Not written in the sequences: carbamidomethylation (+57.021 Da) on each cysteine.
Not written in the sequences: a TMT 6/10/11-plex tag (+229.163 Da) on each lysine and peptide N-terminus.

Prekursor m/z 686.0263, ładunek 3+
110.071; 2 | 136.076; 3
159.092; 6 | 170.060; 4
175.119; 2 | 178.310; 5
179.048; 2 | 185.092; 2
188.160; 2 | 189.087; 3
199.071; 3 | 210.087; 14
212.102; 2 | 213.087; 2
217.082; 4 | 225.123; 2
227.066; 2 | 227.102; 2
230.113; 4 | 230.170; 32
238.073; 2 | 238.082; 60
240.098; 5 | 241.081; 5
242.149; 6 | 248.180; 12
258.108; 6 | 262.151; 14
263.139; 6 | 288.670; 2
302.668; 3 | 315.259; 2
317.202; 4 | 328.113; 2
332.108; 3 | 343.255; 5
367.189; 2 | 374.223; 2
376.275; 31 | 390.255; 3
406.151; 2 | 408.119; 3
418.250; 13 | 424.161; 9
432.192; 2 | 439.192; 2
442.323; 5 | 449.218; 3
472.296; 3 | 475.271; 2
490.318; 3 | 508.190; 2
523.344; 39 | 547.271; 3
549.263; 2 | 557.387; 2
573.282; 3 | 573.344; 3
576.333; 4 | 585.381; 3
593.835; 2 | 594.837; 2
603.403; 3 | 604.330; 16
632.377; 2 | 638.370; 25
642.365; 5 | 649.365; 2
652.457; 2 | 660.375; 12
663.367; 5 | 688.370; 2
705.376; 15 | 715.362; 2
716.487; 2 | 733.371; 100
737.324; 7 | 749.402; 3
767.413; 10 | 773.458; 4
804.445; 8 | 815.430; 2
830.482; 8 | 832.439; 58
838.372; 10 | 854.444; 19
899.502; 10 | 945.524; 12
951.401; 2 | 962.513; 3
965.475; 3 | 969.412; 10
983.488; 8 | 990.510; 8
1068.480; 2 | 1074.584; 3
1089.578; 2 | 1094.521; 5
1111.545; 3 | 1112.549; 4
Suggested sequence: STWEVIQESEDFK
Confidence: secure
Alternatives: none
Modified residues: only the fixed ones
Theoretical neutral mass: 2055.0566 Da
Precursor mass error: +0.2 ppm
Bond coverage: 12 of 12
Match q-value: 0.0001
Protein match: Calcium-activated chloride channel regulator 1 (Clca1, Q9D7Z6)
Protein positions: 272-284
Measured neutral mass: 2055.057 Da
Ion assignments: 159.092 is imm. W | 189.087 is internal ES-CO | 199.071 is internal ES-H2O | 217.082 is internal ES | 230.113 is internal QE-CO | 230.170 is whole tag | 240.098 is internal QE-H2O | 242.149 is internal IQ | 258.108 is internal QE | 317.202 is b1 | 332.108 is internal SED | 376.275 is y1 | 390.255 is a2 | 418.250 is b2 | 523.344 is y2 | 547.271 is y7-H2O++ | 576.333 is a3 | 604.330 is b3 | 638.370 is y3 | 705.376 is a4 | 715.362 is b4-H2O | 733.371 is b4 | 749.402 is y4-H2O | 767.413 is y4 | 804.445 is a5 | 832.439 is b5 | 854.444 is y5 | 945.524 is b6 | 965.475 is y6-H2O | 983.488 is y6 | 1094.521 is y7-NH3 | 1111.545 is y7 | 1112.549 is y7 M+1

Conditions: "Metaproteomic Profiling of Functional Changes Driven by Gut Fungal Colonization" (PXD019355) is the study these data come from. Source organism: Mus musculus. Recorded for this sample: material: jejunal tissue. Proteins were cut into peptides with trypsin. Spectra from Orbitrap Fusion Lumos, fragmentation method HCD.